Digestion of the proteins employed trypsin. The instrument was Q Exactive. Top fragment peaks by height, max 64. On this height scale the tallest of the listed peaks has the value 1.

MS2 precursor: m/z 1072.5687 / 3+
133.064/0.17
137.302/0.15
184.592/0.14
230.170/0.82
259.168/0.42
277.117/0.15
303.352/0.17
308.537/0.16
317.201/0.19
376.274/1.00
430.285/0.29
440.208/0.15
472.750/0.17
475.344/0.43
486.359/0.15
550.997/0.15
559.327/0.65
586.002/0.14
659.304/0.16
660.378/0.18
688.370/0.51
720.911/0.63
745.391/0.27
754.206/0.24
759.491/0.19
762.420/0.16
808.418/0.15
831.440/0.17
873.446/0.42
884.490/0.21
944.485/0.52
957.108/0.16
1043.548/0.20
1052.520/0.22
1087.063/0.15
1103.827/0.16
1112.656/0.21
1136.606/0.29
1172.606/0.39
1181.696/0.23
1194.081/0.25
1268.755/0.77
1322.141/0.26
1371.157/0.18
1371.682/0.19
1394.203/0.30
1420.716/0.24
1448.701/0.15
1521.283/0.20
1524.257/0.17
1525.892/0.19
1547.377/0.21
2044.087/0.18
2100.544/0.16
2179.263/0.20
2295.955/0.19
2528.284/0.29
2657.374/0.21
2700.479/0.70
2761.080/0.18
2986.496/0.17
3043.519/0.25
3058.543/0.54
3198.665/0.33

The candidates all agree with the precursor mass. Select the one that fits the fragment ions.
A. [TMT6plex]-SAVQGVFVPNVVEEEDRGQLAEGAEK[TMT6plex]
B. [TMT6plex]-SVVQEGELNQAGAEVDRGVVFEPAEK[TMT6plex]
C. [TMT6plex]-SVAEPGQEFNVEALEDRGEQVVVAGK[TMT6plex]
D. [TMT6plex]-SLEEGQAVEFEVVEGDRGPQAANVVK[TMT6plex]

The answer is [TMT6plex]-SLEEGQAVEFEVVEGDRGPQAANVVK[TMT6plex], option D. Matched b and y ions by option: 4 for A, 3 for B, 3 for C and 24 for D.

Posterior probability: 0.99
Fragment matches: {"376.27": "y1", "475.34": "y2", "759.49": "y5", "1112.66": "y9", "1268.76": "y10", "720.91": "y12(2+)", "884.49": "y15(2+)", "2044.09": "y17", "1087.06": "y18(2+)", "1136.61": "y19(2+)", "2657.37": "y23", "317.20": "b1", "430.29": "b2", "559.33": "b3", "688.37": "b4", "745.39": "b5", "873.45": "b6", "944.49": "b7", "1043.55": "b8", "1172.61": "b9", "1448.70": "b11", "1052.52": "b17(2+)", "1371.16": "b24(2+)", "1420.72": "b25(2+)", "660.38": "a4", "277.12": "internal EF", "230.17": "intact tag"}